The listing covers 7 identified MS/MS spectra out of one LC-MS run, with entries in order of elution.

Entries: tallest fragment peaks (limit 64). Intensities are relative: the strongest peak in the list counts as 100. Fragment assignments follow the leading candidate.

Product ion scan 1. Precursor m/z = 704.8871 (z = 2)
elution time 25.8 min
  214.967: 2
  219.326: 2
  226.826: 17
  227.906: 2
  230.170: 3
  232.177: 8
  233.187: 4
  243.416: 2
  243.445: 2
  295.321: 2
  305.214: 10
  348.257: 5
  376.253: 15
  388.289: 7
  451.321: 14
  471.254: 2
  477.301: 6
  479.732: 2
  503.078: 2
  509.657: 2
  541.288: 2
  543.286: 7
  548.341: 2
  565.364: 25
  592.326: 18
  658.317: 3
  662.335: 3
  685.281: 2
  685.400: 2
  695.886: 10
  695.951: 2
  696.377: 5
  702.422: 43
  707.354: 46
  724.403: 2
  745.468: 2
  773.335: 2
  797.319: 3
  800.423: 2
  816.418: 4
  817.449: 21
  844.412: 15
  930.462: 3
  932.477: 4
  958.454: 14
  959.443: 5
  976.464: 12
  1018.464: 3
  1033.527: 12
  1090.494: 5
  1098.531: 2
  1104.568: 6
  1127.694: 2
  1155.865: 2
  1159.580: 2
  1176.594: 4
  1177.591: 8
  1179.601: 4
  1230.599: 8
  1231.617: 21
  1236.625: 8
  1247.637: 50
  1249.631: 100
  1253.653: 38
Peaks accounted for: {"intact tag": 305.214, "a1": 348.257, "b1": 376.253, "y1": 451.321, "b2": 477.301, "b6++": 479.732, "y2-NH3": 548.341, "y2": 565.364, "b3": 592.326, "y3-NH3": 685.400, "parent-H2O++": 695.886, "parent-NH3++": 696.377, "y3": 702.422, "b4": 707.354, "y4-NH3": 800.423, "a5": 816.418, "y4": 817.449, "b5": 844.412, "a6": 930.462, "y5": 932.477, "b6": 958.454, "y6": 1033.527}
Best match: (+304.21)-ATDDHNK(+304.21)
Match confidence: 99%
Precursor error: -0.5 ppm

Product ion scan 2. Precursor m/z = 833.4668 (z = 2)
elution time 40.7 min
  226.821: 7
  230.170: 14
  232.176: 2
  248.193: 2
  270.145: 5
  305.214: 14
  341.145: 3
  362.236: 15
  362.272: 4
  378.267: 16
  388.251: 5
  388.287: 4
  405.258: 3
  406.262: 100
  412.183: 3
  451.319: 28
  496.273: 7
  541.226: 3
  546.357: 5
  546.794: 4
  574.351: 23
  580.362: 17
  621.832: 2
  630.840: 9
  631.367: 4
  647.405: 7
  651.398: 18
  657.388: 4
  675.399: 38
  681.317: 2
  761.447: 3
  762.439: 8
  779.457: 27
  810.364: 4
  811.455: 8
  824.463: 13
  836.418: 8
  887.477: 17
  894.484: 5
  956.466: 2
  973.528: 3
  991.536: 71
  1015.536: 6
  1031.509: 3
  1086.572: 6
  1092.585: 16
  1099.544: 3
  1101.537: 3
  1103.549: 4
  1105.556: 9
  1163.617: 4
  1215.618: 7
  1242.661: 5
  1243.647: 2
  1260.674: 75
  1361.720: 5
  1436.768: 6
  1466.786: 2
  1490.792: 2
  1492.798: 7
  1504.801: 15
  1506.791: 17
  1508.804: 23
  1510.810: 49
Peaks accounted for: {"int PAT": 270.145, "intact tag": 305.214, "int PDQ": 341.145, "a1": 378.267, "b1": 406.262, "int PDQA": 412.183, "y1": 451.319, "y6++": 496.273, "int PDQAE": 541.226, "a3": 546.357, "y7++": 546.794, "b3": 574.351, "y2": 580.362, "y9-H2O++": 621.832, "y9++": 630.840, "a4": 647.405, "y3": 651.398, "b4-H2O": 657.388, "b4": 675.399, "y4-H2O": 761.447, "y4": 779.457, "parent-H2O++": 824.463, "b6": 887.477, "y5": 894.484, "y6-H2O": 973.528, "y6": 991.536, "b7": 1015.536, "b8": 1086.572, "y7": 1092.585, "y8": 1163.617, "b9": 1215.618, "y9-H2O": 1242.661, "y9-NH3": 1243.647, "y9": 1260.674}
Best match: (+304.21)-TPATPDQAEK(+304.21)
Match confidence: 99%
Precursor error: -2.4 ppm

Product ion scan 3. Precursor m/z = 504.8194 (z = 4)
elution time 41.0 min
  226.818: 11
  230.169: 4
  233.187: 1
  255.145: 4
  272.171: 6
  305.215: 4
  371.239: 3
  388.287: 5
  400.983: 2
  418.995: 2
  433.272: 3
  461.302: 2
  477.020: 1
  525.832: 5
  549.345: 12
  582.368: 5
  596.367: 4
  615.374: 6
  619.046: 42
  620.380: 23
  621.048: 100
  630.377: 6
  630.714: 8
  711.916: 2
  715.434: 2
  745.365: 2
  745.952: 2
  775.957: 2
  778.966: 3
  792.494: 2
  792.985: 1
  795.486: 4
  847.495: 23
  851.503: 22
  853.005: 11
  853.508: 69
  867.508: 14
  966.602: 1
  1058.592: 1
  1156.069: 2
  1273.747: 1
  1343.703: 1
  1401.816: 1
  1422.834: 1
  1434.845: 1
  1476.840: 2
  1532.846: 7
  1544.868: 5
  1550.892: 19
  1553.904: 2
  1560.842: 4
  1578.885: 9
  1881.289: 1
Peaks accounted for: {"y2-NH3": 255.145, "y2": 272.171, "intact tag": 305.215, "y3": 371.239, "b1": 433.272, "b4++": 525.832, "b6+++": 549.345, "b7+++": 582.368, "y8++": 792.494, "y5": 966.602}
Best match: (+304.21)-QANK(+304.21)YK(+304.21)VPR
Match confidence: 90%
Precursor error: +1.2 ppm

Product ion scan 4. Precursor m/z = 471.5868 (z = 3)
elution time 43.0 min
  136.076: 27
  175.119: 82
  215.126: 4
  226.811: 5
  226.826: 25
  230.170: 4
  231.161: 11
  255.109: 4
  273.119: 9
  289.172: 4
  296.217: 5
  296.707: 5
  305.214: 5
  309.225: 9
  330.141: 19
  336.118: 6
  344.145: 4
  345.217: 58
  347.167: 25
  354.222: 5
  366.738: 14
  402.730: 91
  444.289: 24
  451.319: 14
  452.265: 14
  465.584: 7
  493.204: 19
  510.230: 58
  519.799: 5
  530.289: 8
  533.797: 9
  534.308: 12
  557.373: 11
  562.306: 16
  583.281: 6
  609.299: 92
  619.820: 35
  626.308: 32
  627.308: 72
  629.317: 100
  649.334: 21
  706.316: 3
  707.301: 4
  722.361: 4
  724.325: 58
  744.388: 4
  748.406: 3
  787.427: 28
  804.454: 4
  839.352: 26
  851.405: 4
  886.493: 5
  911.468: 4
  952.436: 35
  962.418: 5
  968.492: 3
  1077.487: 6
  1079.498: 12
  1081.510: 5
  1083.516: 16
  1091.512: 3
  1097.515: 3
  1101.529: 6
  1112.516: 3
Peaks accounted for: {"imm Y": 136.076, "y1": 175.119, "b1++": 231.161, "y2-NH3": 273.119, "intact tag": 305.214, "y3-NH3": 330.141, "int YGD": 336.118, "int LDD": 344.145, "b3++": 345.217, "y3": 347.167, "b4++": 402.730, "b5++": 452.265, "parent-H2O+++": 465.584, "y4-NH3": 493.204, "y4": 510.230, "b6++": 533.797, "b2-NH3": 557.373, "b7++": 562.306, "y5": 609.299, "b8++": 619.820, "y6-H2O": 706.316, "y6-NH3": 707.301, "y6": 724.325, "b4-NH3": 787.427, "b4": 804.454, "y7": 839.352, "b5-NH3": 886.493, "y8": 952.436}
Best match: (+304.21)-RLDDVYGDR
Match confidence: 99%
Precursor error: +0.4 ppm

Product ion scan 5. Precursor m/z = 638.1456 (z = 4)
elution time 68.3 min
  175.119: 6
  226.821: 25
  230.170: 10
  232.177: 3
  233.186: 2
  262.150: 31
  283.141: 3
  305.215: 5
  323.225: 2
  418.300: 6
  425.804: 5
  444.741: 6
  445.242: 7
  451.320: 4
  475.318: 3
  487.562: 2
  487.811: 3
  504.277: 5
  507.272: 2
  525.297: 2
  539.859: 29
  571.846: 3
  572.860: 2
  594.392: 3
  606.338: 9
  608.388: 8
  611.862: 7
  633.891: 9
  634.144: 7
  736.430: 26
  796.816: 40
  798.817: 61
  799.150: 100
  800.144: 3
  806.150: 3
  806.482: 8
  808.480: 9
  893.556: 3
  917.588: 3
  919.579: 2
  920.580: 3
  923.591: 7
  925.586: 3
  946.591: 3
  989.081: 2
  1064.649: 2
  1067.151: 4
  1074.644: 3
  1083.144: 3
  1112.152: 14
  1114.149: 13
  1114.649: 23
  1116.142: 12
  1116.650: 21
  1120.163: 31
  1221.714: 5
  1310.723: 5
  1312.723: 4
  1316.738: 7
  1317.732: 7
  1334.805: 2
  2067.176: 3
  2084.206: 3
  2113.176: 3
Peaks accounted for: {"y1": 175.119, "y2": 262.150, "intact tag": 305.215, "b1": 418.300, "b2++": 425.804, "y4": 504.277, "b4++": 539.859, "b5++": 608.388, "parent-NH3++++": 633.891, "parent-NH3++++ isotope": 634.144, "y10++": 736.430, "y8": 1221.714, "y9": 1334.805}
Best match: (+304.21)-LK(+304.21)LDHLGK(+304.21)EVLESR
Match confidence: 99%
Precursor error: +0.4 ppm

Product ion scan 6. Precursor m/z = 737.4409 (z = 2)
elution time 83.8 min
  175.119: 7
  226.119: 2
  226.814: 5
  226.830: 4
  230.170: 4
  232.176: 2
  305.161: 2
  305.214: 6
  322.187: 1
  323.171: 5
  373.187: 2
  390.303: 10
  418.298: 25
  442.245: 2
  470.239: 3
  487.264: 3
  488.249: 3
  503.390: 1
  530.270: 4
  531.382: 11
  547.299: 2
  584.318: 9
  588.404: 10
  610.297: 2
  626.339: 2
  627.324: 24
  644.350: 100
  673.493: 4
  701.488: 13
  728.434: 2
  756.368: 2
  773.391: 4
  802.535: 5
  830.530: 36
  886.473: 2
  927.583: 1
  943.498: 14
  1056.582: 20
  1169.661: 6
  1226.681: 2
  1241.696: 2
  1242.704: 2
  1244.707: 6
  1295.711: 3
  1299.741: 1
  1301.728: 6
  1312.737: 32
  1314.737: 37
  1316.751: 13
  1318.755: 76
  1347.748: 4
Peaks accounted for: {"y1": 175.119, "int PQ": 226.119, "y2-NH3": 305.161, "intact tag": 305.214, "y2": 322.187, "int PPQ": 323.171, "int PQF": 373.187, "a1": 390.303, "b1": 418.298, "int PPQF": 470.239, "a2": 503.390, "y4-NH3": 530.270, "b2": 531.382, "y4": 547.299, "b3": 588.404, "y5-NH3": 627.324, "y5": 644.350, "a4": 673.493, "b4": 701.488, "parent-H2O++": 728.434, "y6-NH3": 756.368, "y6": 773.391, "a5": 802.535, "b5": 830.530, "y7": 886.473, "b6": 927.583, "y8": 943.498, "y9": 1056.582}
Best match: (+304.21)-LLGLEPPQFR
Match confidence: 99%
Precursor error: -0.2 ppm

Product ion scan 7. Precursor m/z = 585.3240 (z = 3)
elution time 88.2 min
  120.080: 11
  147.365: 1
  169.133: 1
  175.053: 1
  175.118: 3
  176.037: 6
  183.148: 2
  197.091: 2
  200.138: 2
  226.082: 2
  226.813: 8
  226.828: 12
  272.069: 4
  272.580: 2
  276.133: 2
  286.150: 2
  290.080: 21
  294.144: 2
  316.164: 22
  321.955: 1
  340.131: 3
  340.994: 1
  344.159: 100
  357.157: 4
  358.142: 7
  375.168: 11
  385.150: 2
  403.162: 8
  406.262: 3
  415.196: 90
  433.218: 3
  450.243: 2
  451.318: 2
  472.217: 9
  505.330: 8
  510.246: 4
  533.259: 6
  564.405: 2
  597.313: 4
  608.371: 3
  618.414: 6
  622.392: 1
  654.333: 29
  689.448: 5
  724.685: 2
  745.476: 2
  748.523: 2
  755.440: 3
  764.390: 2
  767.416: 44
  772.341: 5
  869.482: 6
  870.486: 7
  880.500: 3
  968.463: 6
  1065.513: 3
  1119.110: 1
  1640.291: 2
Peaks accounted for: {"imm F": 120.080, "y1": 175.118, "b1": 406.262, "b2": 505.330, "y4": 510.246, "y9++": 533.259, "b3": 618.414, "b4": 689.448, "y6": 772.341, "y8": 968.463, "y9": 1065.513}
Best match: (+304.21)-TVIAPPVFDFGMR
Match confidence: 90%
Precursor error: -3.2 ppm

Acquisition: The sample was digested using trypsin. Acquisition instrument: Orbitrap Fusion Lumos.